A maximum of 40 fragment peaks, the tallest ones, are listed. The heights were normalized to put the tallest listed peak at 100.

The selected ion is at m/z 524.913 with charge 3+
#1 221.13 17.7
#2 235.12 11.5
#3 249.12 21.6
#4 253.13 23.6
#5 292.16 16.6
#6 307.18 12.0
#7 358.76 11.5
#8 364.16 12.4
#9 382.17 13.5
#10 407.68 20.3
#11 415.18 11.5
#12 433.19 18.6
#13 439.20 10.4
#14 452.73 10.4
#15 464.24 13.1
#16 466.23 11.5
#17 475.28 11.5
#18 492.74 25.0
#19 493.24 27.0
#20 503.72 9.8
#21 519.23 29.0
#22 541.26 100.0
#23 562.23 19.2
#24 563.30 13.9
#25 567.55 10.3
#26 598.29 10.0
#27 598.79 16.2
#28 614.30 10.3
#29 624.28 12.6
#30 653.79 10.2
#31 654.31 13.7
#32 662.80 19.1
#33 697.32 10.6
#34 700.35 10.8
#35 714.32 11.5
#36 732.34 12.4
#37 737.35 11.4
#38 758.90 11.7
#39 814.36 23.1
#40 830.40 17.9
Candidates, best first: {"TFENPGLTGHHEPH": "near certain"}
Modified residues: none | Calculated mass: 1571.7117 Da | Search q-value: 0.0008 | Organism: Cicer arietinum | Measured neutral mass: 1571.717 Da | Peptide ends: one end was not made by the enzyme | Stretches of unproven order: T1-F2, G6-L7, T8-H10, P13-H14
Explained peaks:
#1 221.13 17.7 [a2]
#2 235.12 11.5 [y2-H2O]
#3 249.12 21.6 [b2]
#4 253.13 23.6 [y2]
#5 292.16 16.6 [?]
#6 307.18 12.0 [?]
#7 358.76 11.5 [?]
#8 364.16 12.4 [y3-H2O]
#9 382.17 13.5 [y3]
#10 407.68 20.3 [y7^2]
#11 415.18 11.5 [?]
#12 433.19 18.6 [internal TGHH]
#13 439.20 10.4 [?]
#14 452.73 10.4 [?]
#15 464.24 13.1 [?]
#16 466.23 11.5 [?]
#17 475.28 11.5 [?]
#18 492.74 25.0 [y9^2]
#19 493.24 27.0 [y9^2 iso1]
#20 503.72 9.8 [?]
#21 519.23 29.0 [y4]
#22 541.26 100.0 [y10^2]
#23 562.23 19.2 [?]
#24 563.30 13.9 [internal PGLTGH]
#25 567.55 10.3 [?]
#26 598.29 10.0 [y11^2]
#27 598.79 16.2 [?]
#28 614.30 10.3 [?]
#29 624.28 12.6 [?]
#30 653.79 10.2 [y12-H2O^2]
#31 654.31 13.7 [?]
#32 662.80 19.1 [y12^2]
#33 697.32 10.6 [?]
#34 700.35 10.8 [?]
#35 714.32 11.5 [?]
#36 732.34 12.4 [?]
#37 737.35 11.4 [?]
#38 758.90 11.7 [?]
#39 814.36 23.1 [y7]
#40 830.40 17.9 [?]

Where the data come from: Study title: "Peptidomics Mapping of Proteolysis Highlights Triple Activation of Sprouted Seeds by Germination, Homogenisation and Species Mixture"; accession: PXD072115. Endogenous peptides loaded on EvoTips; EvoSep One 30 samples-per-day method on a C18 Endurance column (15 cm), 44 min gradient; timsTOF Pro positive mode with TIMS and PASEF data-dependent acquisition, m/z 100-1700. The instrument in this experiment was timsTOF Pro.